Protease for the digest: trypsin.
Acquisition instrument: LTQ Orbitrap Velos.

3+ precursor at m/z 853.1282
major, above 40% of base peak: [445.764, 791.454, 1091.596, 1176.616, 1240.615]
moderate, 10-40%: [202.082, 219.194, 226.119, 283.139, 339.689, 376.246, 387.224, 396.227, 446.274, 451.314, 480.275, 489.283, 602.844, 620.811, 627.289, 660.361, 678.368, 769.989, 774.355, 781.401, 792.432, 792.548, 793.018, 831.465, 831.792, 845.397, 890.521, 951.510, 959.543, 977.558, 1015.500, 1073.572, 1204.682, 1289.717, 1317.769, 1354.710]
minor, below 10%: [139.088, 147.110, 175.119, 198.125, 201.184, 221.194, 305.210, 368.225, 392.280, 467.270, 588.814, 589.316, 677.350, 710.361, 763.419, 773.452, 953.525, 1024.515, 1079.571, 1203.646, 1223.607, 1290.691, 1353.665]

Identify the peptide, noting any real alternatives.
[iTRAQ8plex]-AGSGTIVSNILPQGIAFGM[Oxidation]FTR (99%)

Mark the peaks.
175.119 -> y1, 627.289 -> y5, 774.355 -> y6, 845.397 -> y7, 1015.500 -> y9, 1240.615 -> y11, 620.811 -> y11^2, 677.350 -> y12^2, 376.246 -> b1, 678.368 -> b5, 791.454 -> b6, 890.521 -> b7, 977.558 -> b8, 1091.596 -> b9, 1204.682 -> b10, 1317.769 -> b11, 710.361 -> y6-CH4SO, 781.401 -> y7-CH4SO, 1176.616 -> y11-CH4SO, 588.814 -> y11-CH4SO^2, 660.361 -> b5-H2O, 773.452 -> b6-H2O, 959.543 -> b8-H2O, 1073.572 -> b9-H2O, 831.792 -> precursor-CH4SO^3, 198.125 -> internal-PQ-CO, 202.082 -> internal-SN, 226.119 -> internal-PQ, 283.139 -> internal-PQG, 305.210 -> whole tag, 589.316 -> y11-CH4SO^2 13C

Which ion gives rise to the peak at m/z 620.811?
The ion y11^2 gives the peak at m/z 620.811; it corresponds to the last 11 residues (PQGIAFGMFTR), charge 2+.